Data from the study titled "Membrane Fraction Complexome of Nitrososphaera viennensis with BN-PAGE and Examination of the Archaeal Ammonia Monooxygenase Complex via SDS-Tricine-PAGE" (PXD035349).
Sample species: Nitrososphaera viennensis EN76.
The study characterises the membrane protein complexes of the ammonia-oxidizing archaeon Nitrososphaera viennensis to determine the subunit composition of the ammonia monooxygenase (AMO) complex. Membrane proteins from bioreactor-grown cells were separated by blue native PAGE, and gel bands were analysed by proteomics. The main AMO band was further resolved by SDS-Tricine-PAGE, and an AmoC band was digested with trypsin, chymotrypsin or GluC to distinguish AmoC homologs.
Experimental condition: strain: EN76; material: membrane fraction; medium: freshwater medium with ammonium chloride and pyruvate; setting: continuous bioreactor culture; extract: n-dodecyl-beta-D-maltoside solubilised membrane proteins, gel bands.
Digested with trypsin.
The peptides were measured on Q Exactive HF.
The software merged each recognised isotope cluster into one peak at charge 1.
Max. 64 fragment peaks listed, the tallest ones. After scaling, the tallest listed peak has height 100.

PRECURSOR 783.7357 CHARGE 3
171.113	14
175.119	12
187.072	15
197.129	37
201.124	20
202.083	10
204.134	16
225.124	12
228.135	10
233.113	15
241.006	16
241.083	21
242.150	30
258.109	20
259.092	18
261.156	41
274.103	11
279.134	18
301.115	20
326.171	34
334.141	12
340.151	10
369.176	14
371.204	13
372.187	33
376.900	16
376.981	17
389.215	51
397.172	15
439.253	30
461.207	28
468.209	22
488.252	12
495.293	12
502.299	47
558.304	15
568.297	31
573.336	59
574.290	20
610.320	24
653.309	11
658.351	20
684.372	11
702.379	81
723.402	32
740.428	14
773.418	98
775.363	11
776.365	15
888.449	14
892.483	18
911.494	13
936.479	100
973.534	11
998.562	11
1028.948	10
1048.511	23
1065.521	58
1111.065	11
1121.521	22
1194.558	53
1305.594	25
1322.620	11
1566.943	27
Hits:
- AAVANSLLSTVQEEYAEAIQGGK | 99%
Modifications: none
Chemical formula: C101H165N27O37
Error: -0.3 ppm
Explained intensity: 58%
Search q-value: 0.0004
Source protein: Uncharacterized protein (NVIE_024760, A0A060HTE5)
Order not fixed by the main ion series: A1-V3, A4-L8, S9-V11, G22-K23
Fragment matches:
204.134 y2 +GK
261.156 y3 +G
389.215 y4 +Q
502.299 y5 +I
573.336 y6 +A
702.379 y7 +E
773.418 y8 +A
936.479 y9 +Y
1065.521 y10 +E
1194.558 y11 +E
1322.620 y12 +Q
242.150 b3 +AAV
740.428 b8
371.204 y4-H2O
372.187 y4-NH3
684.372 y7-H2O
1305.594 y12-NH3
610.320 b7-NH3
723.402 b8-NH3
171.113 int(AV)
201.124 int(SL)
202.083 int(NS)
228.135 int(VQ)
241.083 int(EE-H2O)
258.109 int(QE)
259.092 int(EE)